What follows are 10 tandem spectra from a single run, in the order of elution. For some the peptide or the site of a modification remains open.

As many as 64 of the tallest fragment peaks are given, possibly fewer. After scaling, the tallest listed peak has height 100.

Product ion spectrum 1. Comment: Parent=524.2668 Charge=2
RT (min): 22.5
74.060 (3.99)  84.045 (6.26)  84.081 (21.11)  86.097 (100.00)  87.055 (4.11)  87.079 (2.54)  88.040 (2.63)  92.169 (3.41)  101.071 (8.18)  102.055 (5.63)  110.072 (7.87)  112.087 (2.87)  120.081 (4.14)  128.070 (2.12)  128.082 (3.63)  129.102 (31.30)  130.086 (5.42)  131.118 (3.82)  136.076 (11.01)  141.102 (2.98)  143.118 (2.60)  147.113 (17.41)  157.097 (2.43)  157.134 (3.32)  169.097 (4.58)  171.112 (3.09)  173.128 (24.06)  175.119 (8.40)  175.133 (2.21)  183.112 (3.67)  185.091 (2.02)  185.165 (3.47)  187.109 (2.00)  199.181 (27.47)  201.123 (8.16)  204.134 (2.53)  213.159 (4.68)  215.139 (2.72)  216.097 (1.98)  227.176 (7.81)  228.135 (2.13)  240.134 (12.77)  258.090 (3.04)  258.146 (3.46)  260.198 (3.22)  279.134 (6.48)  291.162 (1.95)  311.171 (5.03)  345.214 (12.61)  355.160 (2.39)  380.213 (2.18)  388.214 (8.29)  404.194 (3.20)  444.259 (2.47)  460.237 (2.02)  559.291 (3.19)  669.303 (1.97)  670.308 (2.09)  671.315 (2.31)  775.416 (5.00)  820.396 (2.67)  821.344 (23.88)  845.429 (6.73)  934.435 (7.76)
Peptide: ILSC[Carbamidomethyl]NDPTK
Confidence: very high
Also possible: nothing close
Interpreted peaks:
y1: 147.11
y3: 345.21
y4: 460.24
y7: 821.34
y8: 934.44
b2: 227.18
y1-H2O: 129.10
y1-NH3: 130.09
y5-NH3 2+: 279.13
a2: 199.18
int(LS-CO): 173.13
int(LS-H2O): 183.11
int(LS): 201.12
imm(T): 74.06
imm(K-NH3): 84.08
imm(L/I): 86.10
imm(N): 87.06
imm(D): 88.04

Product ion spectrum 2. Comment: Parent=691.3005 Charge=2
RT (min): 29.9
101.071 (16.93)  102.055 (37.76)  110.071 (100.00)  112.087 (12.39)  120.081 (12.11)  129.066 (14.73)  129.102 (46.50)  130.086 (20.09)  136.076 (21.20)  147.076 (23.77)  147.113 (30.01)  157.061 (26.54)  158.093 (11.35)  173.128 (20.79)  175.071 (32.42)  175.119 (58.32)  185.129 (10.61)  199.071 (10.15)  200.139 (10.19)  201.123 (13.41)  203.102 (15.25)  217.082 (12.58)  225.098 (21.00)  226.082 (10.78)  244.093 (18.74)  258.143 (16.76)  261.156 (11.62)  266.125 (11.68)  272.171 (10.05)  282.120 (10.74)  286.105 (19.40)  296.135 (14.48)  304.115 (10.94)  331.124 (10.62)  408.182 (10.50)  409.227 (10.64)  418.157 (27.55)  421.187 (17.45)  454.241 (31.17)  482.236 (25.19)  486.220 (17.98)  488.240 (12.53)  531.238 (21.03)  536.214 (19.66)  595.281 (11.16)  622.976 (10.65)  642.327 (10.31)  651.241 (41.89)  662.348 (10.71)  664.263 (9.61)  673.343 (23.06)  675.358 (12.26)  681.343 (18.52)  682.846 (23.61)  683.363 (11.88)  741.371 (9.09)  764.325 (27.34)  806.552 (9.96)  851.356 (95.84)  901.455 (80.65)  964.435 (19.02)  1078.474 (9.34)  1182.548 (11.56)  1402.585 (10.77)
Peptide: SSENLSLDDC[Carbamidomethyl]NK
Confidence: very high
Also possible: nothing close
Interpreted peaks:
y1: 147.11
y2: 261.16
y3: 421.19
y4: 536.21
y5: 651.24
y6: 764.33
y7: 851.36
y8: 964.44
y9: 1078.47
b2: 175.07
b3: 304.12
b4: 418.16
b5: 531.24
y1-H2O: 129.10
y1-NH3: 130.09
b2-H2O: 157.06
b3-H2O: 286.11
a2: 147.08
int(SEN): 331.12
imm(E): 102.06

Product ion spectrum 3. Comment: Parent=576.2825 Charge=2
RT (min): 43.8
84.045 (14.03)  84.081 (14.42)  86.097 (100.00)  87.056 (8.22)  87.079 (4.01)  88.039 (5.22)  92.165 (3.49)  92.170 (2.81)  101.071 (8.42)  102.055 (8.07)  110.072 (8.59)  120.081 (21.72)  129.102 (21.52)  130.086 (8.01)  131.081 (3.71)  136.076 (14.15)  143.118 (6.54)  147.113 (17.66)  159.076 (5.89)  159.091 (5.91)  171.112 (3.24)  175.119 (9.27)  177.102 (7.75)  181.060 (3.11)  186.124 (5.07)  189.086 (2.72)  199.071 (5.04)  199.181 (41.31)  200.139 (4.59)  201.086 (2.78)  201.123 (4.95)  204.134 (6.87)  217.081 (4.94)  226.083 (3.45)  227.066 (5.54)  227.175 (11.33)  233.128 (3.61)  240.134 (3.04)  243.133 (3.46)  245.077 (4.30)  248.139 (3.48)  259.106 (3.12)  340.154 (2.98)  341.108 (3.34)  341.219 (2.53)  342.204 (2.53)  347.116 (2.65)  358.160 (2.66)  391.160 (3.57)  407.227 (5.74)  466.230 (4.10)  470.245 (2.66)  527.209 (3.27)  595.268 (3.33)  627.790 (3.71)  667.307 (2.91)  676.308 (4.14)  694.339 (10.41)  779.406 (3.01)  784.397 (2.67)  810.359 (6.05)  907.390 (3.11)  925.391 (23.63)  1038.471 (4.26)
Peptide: LLDGSAEFDGK
Confidence: very high
Also possible: nothing close
Interpreted peaks:
y1: 147.11
y2: 204.13
y4: 466.23
y5: 595.27
y8: 810.36
y9: 925.39
y10: 1038.47
b2: 227.18
b3: 342.20
y1-H2O: 129.10
y1-NH3: 130.09
y2-H2O: 186.12
a2: 199.18
int(SA-CO): 131.08
int(SA): 159.08
int(AE): 201.09
imm(E-H2O): 84.05
imm(K-NH3): 84.08
imm(L/I): 86.10
imm(D): 88.04
imm(E): 102.06
imm(F): 120.08

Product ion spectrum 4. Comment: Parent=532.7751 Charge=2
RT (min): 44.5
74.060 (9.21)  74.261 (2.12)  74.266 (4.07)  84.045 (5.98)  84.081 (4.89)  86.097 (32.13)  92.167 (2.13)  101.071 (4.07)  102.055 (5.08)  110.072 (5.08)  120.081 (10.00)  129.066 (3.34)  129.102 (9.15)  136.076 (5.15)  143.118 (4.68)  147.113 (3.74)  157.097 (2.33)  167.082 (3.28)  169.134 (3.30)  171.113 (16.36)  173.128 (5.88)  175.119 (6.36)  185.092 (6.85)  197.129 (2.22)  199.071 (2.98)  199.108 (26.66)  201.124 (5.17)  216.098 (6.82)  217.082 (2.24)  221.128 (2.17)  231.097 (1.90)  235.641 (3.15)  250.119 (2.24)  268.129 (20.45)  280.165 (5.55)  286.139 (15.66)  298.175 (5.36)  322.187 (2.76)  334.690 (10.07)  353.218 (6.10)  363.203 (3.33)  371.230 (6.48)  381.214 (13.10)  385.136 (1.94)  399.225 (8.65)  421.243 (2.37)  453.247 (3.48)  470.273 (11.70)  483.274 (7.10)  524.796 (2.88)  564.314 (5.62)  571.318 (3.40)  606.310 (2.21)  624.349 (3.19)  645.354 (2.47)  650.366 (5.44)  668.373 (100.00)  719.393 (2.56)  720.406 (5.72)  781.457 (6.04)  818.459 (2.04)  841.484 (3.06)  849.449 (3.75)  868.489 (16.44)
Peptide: TNEGVIEFR
Confidence: very high
Also possible: nothing close
Interpreted peaks:
y1: 175.12
y2: 322.19
y4: 564.31
y6: 720.41
y7: 849.45
b2: 216.10
b2-NH3: 199.07
b4-NH3: 385.14
a1: 74.06
imm(E-H2O): 84.05
imm(L/I): 86.10
imm(E): 102.06
imm(F): 120.08

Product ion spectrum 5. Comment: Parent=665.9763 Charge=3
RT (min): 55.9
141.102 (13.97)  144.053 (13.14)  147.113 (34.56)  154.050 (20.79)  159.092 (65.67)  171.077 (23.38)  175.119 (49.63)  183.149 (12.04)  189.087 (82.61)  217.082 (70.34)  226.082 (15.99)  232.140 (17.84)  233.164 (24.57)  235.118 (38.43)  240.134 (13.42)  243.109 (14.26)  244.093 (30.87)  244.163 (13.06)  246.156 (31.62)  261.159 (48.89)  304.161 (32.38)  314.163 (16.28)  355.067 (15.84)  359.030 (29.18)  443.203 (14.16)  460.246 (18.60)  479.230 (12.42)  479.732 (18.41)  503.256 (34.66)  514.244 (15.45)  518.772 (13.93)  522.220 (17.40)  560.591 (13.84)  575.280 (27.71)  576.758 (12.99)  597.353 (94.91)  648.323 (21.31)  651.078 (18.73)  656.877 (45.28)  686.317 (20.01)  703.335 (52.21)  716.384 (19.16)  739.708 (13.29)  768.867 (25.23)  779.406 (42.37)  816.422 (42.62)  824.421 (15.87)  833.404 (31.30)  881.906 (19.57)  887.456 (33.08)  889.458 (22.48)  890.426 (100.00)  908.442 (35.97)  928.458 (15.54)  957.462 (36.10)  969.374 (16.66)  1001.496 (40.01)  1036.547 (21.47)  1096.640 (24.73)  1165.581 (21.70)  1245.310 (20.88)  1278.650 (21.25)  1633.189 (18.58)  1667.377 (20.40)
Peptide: SENEEELEKELYQEAR
Confidence: very high
Also possible: nothing close
Interpreted peaks:
y1: 175.12
y2: 246.16
y4: 503.26
y6: 779.41
y7: 908.44
y8: 1036.55
y8 2+: 518.77
y9: 1165.58
y10: 1278.65
y12 2+: 768.87
y13 2+: 833.40
y14 2+: 890.43
b2: 217.08
y14-NH3 2+: 881.91
a2: 189.09

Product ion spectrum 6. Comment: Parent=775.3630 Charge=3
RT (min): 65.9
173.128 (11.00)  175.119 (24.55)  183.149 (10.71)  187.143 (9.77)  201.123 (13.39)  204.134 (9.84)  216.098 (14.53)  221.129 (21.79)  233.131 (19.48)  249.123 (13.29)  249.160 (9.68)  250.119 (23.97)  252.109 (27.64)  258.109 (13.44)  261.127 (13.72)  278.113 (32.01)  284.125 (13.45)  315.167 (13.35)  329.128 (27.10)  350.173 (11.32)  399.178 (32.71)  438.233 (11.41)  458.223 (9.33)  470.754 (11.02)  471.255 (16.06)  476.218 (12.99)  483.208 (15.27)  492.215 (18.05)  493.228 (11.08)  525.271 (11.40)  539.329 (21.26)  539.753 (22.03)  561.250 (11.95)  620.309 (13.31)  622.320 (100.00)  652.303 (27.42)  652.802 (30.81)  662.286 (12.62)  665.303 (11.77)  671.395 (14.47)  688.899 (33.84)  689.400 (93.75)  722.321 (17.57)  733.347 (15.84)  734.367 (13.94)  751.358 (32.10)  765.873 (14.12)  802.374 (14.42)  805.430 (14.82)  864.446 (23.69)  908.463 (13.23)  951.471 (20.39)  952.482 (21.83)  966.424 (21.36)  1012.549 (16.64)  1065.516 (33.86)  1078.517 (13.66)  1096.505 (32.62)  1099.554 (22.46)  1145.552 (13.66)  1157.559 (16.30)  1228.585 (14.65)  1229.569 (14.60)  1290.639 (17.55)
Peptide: NHFPGEAETLYNSLEPSYQK
Confidence: very high
Also possible: nothing close
Interpreted peaks:
y3: 438.23
y4: 525.27
y5: 622.32
y6: 751.36
y7: 864.45
y8: 951.47
y9: 1065.52
y10: 1228.59
b2: 252.11
b3: 399.18
b9 2+: 492.22
b10: 1096.51
y6-H2O: 733.35
b9-H2O 2+: 483.21
b10-H2O 2+: 539.75
b13-NH3 2+: 722.32
int(GEA): 258.11
int(PGE): 284.13
int(NSL): 315.17
y8 iso1: 952.48

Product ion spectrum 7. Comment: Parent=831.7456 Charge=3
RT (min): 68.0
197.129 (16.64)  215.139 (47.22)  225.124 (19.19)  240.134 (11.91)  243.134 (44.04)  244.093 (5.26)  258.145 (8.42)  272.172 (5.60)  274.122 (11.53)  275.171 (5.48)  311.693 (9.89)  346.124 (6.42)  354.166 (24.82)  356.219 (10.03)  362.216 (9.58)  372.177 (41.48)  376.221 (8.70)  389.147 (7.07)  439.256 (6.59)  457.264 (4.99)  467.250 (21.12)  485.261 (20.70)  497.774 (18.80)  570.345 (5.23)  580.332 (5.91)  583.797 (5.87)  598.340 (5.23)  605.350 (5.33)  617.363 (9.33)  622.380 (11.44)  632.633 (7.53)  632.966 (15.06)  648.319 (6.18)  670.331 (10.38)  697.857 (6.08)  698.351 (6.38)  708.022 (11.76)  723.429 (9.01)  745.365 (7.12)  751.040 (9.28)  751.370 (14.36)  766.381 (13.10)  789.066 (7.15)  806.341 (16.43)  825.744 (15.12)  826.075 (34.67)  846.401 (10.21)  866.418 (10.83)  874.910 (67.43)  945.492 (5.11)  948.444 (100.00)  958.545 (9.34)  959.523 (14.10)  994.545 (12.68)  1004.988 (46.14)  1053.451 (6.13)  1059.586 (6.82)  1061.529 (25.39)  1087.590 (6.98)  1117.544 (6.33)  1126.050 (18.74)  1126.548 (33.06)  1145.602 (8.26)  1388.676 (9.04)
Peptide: ELELLFGC[Carbamidomethyl]HVEGDAAETPPRPR
Confidence: very high
Also possible: nothing close
Interpreted peaks:
y2: 272.17
y5: 622.38
y5 2+: 311.69
y6: 723.43
y6 2+: 362.22
y9: 994.55
y9 2+: 497.77
y11 2+: 583.80
y12 2+: 648.32
y13 2+: 697.86
y14 2+: 766.38
y15 2+: 846.40
y16 2+: 874.91
y17 2+: 948.44
y18 2+: 1004.99
y19 2+: 1061.53
y19 3+: 708.02
y20 2+: 1126.05
y20 3+: 751.04
b2: 243.13
b3: 372.18
b4: 485.26
b5: 598.34
y5-NH3: 605.35
y20-NH3 2+: 1117.54
b2-H2O: 225.12
b3-H2O: 354.17
b4-H2O: 467.25
b5-H2O: 580.33
a2: 215.14
a4: 457.26
precursor-H2O 3+: 825.74
precursor-NH3 3+: 826.08
int(GDA): 244.09
int(LEL): 356.22
y20 3+ iso1: 751.37
y20 2+ iso1: 1126.55
Likely also present: IC[Carbamidomethyl]DQWDNLGALTQK (2+, m/z 831.41): b2 274.12, y2 275.17, y3 376.22, b3 389.15, y6 617.36, y10 1145.60, y12 1388.68

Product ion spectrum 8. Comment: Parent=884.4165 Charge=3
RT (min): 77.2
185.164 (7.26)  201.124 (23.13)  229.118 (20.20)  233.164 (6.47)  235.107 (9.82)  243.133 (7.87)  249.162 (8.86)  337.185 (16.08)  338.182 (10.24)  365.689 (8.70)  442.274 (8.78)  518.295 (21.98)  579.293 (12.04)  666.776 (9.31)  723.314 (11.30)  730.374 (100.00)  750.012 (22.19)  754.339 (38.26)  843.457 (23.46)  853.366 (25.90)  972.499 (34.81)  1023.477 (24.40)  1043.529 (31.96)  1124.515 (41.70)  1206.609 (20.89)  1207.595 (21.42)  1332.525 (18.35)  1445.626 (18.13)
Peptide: SHLSESC[Carbamidomethyl]SIESDIYAEIPDETLR
Confidence: high
Also possible: nothing close
Interpreted peaks:
y4: 518.30
y6: 730.37
y6 2+: 365.69
y7: 843.46
y8: 972.50
y9: 1043.53
y10: 1206.61
b3: 338.18
b12: 1332.53
b12 2+: 666.78
b13: 1445.63
b13 2+: 723.31
int(LS): 201.12
int(DI): 229.12
int(YA): 235.11
int(IE): 243.13

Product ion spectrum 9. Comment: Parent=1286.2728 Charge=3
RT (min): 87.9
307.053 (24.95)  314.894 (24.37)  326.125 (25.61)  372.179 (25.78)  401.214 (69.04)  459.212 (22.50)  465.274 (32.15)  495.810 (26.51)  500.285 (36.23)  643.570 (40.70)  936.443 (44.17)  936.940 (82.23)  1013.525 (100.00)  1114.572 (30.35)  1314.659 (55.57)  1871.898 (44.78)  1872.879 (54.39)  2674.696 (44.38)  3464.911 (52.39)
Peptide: EELSPGGLC[Carbamidomethyl]PLVESTSEEAPC[Carbamidomethyl]GSGVAETPLSTDVPER
Confidence: low
Also possible: nothing close
Interpreted peaks:
y3: 401.21
y4: 500.29
y9: 1013.53
y10: 1114.57
y12: 1314.66
y18: 1871.90
y18 2+: 936.44
b3: 372.18
b4: 459.21
y18 2+ iso1: 936.94

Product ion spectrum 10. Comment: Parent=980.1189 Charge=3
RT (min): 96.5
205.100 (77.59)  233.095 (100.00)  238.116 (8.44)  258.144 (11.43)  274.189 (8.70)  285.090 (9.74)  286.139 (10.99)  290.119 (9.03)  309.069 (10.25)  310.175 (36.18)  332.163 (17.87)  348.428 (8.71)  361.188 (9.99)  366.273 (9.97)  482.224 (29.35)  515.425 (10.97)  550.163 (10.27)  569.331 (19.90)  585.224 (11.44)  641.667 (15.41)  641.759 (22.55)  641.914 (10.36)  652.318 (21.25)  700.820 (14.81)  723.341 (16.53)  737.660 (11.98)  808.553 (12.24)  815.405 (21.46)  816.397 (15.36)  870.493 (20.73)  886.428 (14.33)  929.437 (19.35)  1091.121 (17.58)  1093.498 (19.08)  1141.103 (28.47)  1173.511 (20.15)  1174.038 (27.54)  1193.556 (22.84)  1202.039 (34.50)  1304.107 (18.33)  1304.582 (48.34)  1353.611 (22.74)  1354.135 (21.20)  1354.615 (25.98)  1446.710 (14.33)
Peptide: TMVGFGPEDDHFVAELTYNYGIGDYK
Confidence: high
Also possible: nothing close
Interpreted peaks:
y2: 310.18
y4: 482.22
y6: 652.32
y7: 815.41
y8: 929.44
y10: 1193.56
y20 2+: 1173.51
y21 2+: 1202.04
y23 2+: 1304.11
y24 2+: 1353.61
b2: 233.10
b3: 332.16
a2: 205.10
int(IGD): 286.14
int(VGFG): 361.19

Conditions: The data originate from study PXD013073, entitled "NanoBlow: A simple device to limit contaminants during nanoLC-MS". The specimen is from Mus musculus. Whole mouse brain lysed in SDC, reduced/alkylated, trypsin digested, HLB-SPE cleanup; Easy-nLC 1000 with 7 cm C18-AQ column, 12 or 120 min gradients, Q Exactive positive mode, top-15 DDA HCD. Conditions of this sample: material: brain tryptic digest; dose: 100 ng peptide injected. Proteolysis was carried out with trypsin. Instrument and fragmentation method: Q Exactive, HCD.